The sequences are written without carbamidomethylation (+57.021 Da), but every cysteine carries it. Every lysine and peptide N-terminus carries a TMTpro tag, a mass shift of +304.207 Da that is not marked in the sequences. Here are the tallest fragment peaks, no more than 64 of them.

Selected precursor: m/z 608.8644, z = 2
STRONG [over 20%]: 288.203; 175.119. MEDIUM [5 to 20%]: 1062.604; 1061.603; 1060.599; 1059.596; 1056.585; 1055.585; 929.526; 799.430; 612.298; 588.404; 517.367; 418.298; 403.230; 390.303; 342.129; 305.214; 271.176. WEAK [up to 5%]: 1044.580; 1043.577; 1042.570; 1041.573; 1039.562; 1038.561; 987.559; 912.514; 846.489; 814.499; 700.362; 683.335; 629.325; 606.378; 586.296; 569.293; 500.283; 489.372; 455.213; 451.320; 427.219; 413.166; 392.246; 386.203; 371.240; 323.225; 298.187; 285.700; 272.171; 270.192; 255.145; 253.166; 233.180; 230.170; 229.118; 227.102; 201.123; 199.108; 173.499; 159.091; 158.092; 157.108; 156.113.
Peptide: LLGEEVPR, firm, 99%
Modifications: only the fixed ones
Molecular formula: C48[13C]7H94N12[15N]2O16
Monoisotopic mass: 1215.7148 Da
Mass error: -0.4 ppm
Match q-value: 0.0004
Protein's organism: Rattus norvegicus
Residues whose order the peaks leave open: L2-G3
Fragment matches:
- y1, 175.12
- b1, 418.30
- b3, 588.40
- a1, 390.30
- tag ion, 305.21
- y5-NH3, 612.30
- y7, 799.43
- y1-NH3, 158.09
- y5, 629.33
- y2-NH3, 255.15
- b5, 846.49
- int(EEVP), 455.21
- y2, 272.17
- y3, 371.24
- y4, 500.28
- y1-H2O, 157.11

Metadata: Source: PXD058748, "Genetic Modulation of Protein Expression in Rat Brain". The sample under study is from Rattus norvegicus. Recorded for this sample: material: whole brain. Cleaved with trypsin. Instrument: Orbitrap Fusion, HCD.